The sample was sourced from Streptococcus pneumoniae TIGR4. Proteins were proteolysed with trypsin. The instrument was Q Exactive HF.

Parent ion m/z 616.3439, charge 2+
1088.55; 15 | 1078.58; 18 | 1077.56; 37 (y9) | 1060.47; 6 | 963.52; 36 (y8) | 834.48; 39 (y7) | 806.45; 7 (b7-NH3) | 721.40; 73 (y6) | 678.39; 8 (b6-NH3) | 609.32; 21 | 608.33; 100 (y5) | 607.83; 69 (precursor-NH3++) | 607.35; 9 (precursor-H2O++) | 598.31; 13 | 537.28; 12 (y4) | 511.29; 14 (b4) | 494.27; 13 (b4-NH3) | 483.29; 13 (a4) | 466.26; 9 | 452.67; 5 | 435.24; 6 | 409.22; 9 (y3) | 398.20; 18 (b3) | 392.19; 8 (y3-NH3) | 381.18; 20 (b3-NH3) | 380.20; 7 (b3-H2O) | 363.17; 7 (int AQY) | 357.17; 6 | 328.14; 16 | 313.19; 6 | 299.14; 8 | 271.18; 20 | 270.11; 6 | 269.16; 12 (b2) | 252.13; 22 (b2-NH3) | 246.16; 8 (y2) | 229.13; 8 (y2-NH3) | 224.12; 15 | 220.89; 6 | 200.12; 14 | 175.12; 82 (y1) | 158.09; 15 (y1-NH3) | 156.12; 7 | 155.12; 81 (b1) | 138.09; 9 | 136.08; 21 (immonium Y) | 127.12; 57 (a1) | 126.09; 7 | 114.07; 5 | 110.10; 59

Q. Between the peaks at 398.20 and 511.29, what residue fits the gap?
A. Subtraction gives 113.09, which matches the residue mass of leucine or isoleucine (L/I) (113.08).

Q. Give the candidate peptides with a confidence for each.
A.
- [Delta:H(2)C(2)]-KNEIIAQYAR (prob. 90%)

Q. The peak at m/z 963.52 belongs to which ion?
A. Peak m/z 963.52 -> y8: the last 8 residues (EIIAQYAR), charge 1+.

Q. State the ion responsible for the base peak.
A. The peak at m/z 608.33 comes from y5, that is, the last 5 residues (AQYAR), charge 1+.